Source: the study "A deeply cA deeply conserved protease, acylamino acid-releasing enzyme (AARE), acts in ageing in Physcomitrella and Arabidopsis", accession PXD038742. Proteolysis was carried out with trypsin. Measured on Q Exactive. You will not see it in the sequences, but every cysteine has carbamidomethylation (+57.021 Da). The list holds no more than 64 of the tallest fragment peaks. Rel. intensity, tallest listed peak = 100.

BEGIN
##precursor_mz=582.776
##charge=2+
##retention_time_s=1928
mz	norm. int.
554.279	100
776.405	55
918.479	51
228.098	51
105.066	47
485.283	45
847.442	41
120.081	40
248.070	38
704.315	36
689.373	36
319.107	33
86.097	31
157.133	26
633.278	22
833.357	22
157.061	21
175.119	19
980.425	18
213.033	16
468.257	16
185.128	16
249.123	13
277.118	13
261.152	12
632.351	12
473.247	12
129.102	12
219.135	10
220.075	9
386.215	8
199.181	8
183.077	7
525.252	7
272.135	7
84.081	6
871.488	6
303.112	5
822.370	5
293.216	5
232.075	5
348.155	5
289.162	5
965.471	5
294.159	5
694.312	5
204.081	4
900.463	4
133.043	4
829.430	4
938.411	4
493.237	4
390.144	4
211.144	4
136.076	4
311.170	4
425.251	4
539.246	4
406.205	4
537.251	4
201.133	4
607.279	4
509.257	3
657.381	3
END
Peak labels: 86.10 imm L/I | 120.08 imm F | 133.04 imm C(cam) | 157.13 a2+ | 175.12 y1+ | 185.13 b2+ | 319.11 internal ACS | 348.16 internal FEA | 386.22 y4+ | 473.25 y5+ | 633.28 y6+ | 704.32 y7+ | 833.36 y8+ | 980.43 y9+
Interpretation: ALFEACSGPGR
Assignment confidence: 98%
Mods: only the fixed ones | Chemical formula: C49H77N15O16S | Monoisotopic mass: 1163.5393 Da | Intensity explained: 28% | Bond coverage: 7 of 10 | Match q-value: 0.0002 | Protein: Uncharacterized protein (LOC112275924, A0A2K1II68) | Order taken from the database: A1-L2, G8-G10
Another precursor seems to contribute: GAVNPLVTTAGASNSSGSR, 3+, precursor 582.63. Ions: 406.21 y4+ | 493.24 y5+ | 607.28 y6+ | 694.31 y7+ | 822.37 y9+